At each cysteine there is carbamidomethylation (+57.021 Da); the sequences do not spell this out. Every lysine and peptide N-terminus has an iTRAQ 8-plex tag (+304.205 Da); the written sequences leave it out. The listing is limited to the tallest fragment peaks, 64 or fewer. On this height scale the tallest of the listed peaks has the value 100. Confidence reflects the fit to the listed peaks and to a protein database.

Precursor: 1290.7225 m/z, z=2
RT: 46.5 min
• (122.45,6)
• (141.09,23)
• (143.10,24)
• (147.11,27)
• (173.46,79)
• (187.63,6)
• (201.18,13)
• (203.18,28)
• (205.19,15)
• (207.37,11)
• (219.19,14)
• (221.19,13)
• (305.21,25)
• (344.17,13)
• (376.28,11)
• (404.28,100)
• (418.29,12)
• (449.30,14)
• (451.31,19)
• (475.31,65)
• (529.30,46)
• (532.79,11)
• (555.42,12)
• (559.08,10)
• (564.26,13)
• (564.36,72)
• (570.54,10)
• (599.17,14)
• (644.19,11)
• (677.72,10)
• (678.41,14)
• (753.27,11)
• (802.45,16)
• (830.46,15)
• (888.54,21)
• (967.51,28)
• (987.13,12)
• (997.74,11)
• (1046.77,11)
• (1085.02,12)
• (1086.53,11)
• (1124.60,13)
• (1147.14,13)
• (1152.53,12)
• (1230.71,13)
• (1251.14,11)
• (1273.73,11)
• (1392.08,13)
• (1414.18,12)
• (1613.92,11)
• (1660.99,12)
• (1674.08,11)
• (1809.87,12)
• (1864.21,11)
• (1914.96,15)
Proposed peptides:
1) VAPEEHPTLLTEAPLNP(ox)K, 40%
Observed mass: 2579.430 Da
Annotated peaks:
305.21 cleaved tag
376.28 a1
404.28 b1
451.31 y1
475.31 b2
564.36 y2
678.41 y3
802.45 a5
830.46 b5
888.54 y5
967.51 b6
1613.92 y12

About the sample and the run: The origin of the sample is Sus scrofa domesticus. Recorded for this sample: run type: fraction series; strain: Duroc x Landrace x Large White crossbred; material: longissimus dorsi skeletal muscle; multiplexed diets: control (1.31% lysine), lysine deficiency (0.83% lysine), lysine rescue, pooled reference; fraction: 12. The proteins had been digested by trypsin. Run on Orbitrap Fusion, fragmented with HCD.